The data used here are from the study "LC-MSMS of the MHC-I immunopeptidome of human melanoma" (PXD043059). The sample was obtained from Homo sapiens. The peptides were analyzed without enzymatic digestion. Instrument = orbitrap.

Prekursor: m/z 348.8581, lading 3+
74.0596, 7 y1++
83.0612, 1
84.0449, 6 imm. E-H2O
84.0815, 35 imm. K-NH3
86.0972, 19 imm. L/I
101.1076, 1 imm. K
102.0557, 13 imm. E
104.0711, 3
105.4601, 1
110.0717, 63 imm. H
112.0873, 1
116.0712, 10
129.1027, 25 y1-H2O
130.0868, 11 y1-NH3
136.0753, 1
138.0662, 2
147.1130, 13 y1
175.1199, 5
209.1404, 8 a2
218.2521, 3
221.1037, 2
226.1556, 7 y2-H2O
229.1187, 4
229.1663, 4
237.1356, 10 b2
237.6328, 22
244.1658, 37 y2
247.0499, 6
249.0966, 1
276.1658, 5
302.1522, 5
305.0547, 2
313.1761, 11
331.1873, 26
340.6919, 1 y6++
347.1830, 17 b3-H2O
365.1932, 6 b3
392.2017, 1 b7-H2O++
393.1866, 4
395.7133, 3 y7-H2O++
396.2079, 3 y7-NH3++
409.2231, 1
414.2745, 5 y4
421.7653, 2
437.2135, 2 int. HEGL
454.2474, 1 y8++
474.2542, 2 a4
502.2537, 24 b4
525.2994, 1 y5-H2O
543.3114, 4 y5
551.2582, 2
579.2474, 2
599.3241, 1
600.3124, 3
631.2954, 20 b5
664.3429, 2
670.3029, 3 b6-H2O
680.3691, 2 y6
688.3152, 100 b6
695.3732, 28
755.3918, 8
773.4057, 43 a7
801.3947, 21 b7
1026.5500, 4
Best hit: HVQHEGLPK (99%)
Chemical formula: C46H73N15O13
Calculated mass: 1043.5512 Da
Error: +1.2 ppm
Intensity explained: 75%
Bond coverage: 8 of 8